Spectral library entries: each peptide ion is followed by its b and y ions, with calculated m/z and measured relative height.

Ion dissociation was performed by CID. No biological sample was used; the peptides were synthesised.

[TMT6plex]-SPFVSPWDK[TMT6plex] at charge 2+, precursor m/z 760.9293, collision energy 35
317.202 46 b1
376.276 100 y1
387.721 4 y4(2+)
414.255 2 b2
431.237 5 y5(2+)
491.303 11 y2
561.323 21 b3
602.832 18 y8(2+)
660.392 57 b4
677.382 7 y3
774.435 71 y4
844.477 2 b6
861.467 71 y5
960.535 19 y6
1030.556 4 b7
1107.604 5 y7
1145.583 86 b8
1204.656 91 y8

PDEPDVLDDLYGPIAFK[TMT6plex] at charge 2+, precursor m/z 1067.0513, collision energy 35
342.130 3 b3
376.276 11 y1
439.182 1 b4
523.344 15 y2
554.209 6 b5
594.381 17 y3
626.861 2 y9(2+)
653.278 8 b6
707.465 3 y4
766.362 9 b7
804.518 39 y5
861.540 100 y6
881.389 17 b8
896.490 14 y14(2+)
961.011 4 y15(2+)
996.416 15 b9
1018.525 2 y16(2+)
1024.603 57 y7
1109.500 8 b10
1137.687 29 y8
1252.714 29 y9
1272.563 15 b11
1329.584 7 b12
1367.741 32 y10
1480.825 25 y11
1539.721 4 b14
1579.893 7 y12
1610.758 4 b15
1757.827 5 b16
1791.973 4 y14

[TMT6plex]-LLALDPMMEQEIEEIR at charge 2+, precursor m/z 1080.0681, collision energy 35
343.254 8 b1
417.246 1 y3
456.338 14 b2
527.375 17 b3
640.460 12 b4
659.372 4 y5
755.486 88 b5
788.415 1 y6
916.473 5 y7
983.580 3 b7
1045.516 3 y8
1114.620 2 b8
1176.557 2 y9
1243.663 4 b9
1307.597 1 y10
1371.721 1 b10
1404.650 100 y11
1500.764 3 b11
1519.677 13 y12
1613.848 2 b12
1632.761 7 y13
1703.798 7 y14
1742.891 2 b13
1816.882 5 y15
1871.933 3 b14
1985.017 1 b15

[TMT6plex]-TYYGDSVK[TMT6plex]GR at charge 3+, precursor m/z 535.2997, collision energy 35
331.218 1 b1
388.253 100 y5(2+)
494.281 2 b2
555.809 1 y8(2+)
637.341 4 y9(2+)
657.345 2 b3
686.879 6 b8(2+)
688.467 3 y4
714.366 3 b4
715.390 7 b9(2+)
829.393 31 b5
916.425 1 b6

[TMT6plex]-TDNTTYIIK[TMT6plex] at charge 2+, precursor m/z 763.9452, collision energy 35
331.218 17 b1
376.276 83 y1
446.245 100 b2
489.360 68 y2
560.288 20 b3
602.444 41 y3
661.335 21 b4
765.507 1 y4
866.555 35 y5
925.446 49 b6
967.603 24 y6
1038.531 76 b7
1081.646 87 y7
1151.615 58 b8
1196.672 19 y8

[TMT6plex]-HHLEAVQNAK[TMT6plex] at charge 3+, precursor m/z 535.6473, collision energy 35
252.648 7 b2(2+)
281.182 14 y3(2+)
309.190 6 b3(2+)
345.211 8 y4(2+)
367.229 4 b1
373.711 26 b4(2+)
376.276 48 y1
394.745 6 y5(2+)
409.230 98 b5(2+)
430.264 5 y6(2+)
447.313 35 y2
458.764 80 b6(2+)
494.785 20 y7(2+)
504.288 42 b2
522.793 100 b7(2+)
561.356 55 y3
579.815 58 b8(2+)
615.333 48 b9(2+)
617.372 13 b3
619.856 4 y9(2+)
689.414 50 y4
746.415 10 b4
788.483 7 y5
817.452 6 b5
859.520 8 y6
916.520 20 b6
988.562 1 y7

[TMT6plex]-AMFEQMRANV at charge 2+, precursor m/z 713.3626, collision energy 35
301.207 19 b1
432.248 17 b2
459.267 2 y4
562.283 21 b7(2+)
563.263 12 y9(2+)
579.316 19 b3
590.308 7 y5
597.802 7 b8(2+)
654.823 100 b9(2+)
718.366 12 y6
836.417 26 b5
847.409 10 y7
967.458 10 b6
994.477 17 y8
1125.518 19 y9

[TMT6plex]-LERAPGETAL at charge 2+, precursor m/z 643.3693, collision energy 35
203.139 1 y2
343.254 4 b1
427.258 6 b6(2+)
472.297 10 b2
491.780 45 b7(2+)
542.303 25 b8(2+)
577.822 28 b9(2+)
587.304 100 y6
628.398 10 b3
658.341 3 y7
699.435 8 b4
814.442 9 y8
853.509 1 b6
943.484 7 y9
982.552 5 b7
1083.600 2 b8
1154.637 1 b9